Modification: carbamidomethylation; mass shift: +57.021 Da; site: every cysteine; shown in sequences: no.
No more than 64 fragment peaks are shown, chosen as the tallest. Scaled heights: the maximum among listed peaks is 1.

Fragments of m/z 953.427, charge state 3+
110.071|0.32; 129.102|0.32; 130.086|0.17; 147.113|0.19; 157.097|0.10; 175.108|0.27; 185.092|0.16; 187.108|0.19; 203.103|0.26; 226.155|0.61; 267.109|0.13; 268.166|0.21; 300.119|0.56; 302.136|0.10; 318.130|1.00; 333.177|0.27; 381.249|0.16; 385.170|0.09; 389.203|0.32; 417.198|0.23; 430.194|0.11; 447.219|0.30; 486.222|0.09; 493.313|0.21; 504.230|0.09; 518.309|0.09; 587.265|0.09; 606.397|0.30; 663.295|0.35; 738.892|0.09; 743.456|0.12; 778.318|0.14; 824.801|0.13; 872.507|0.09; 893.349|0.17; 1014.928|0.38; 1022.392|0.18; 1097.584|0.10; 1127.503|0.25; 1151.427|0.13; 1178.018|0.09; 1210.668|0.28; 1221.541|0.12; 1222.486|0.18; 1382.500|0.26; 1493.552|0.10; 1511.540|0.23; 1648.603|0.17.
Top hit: TTDVSTPKPAVIHECAEEDDSENGEK
Conf.: 99%
Not ruled out: none in contention
Mods: only the fixed ones
Molecular formula: C116H184N32O50S
Monoisotopic mass: 2857.2560 Da
Share of listed intensity explained: 94%
Bond coverage: 18 of 25
Protein's organism: Homo sapiens
Order taken from the database: P7-K8, P9-V11, C15-A16, S21-E22, G24-E25
Fragment matches: 147.113 (y1), 333.177 (y3), 447.219 (y4), 663.295 (y6), 778.318 (y7), 893.349 (y8), 1022.392 (y9), 1151.427 (y10), 1382.500 (y12), 1511.540 (y13), 1648.603 (y14), 824.801 (y14^2), 1014.928 (y18^2), 1127.503 (y20^2), 1178.018 (y21^2), 1221.541 (y22^2), 203.103 (b2), 318.130 (b3), 417.198 (b4), 504.230 (b5), 1097.584 (b11), 1210.668 (b12), 738.892 (b14^2), 129.102 (y1-18), 130.086 (y1-17), 430.194 (y4-17), 185.092 (b2-18), 300.119 (b3-18), 486.222 (b5-18), 587.265 (b6-18), 175.108 (a2), 389.203 (a4), 187.108 (VS internal), 226.155 (PK internal), 267.109 (HE internal), 268.166 (PAV internal), 302.136 (DVS internal), 381.249 (PAVI internal), 493.313 (PKPAV internal), 518.309 (PAVIH internal), 606.397 (PKPAVI internal), 110.071 (imm. H)

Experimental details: The sample is from Homo sapiens. Sample conditions: clinical group: histologically normal; time: adult; material: frontal cortex; extract: basic reversed-phase peptide fractionation; method: basic reversed-phase fractionation, LTQ Orbitrap Elite; fraction: 16. Digestion enzyme: trypsin. Fragmentation by HCD.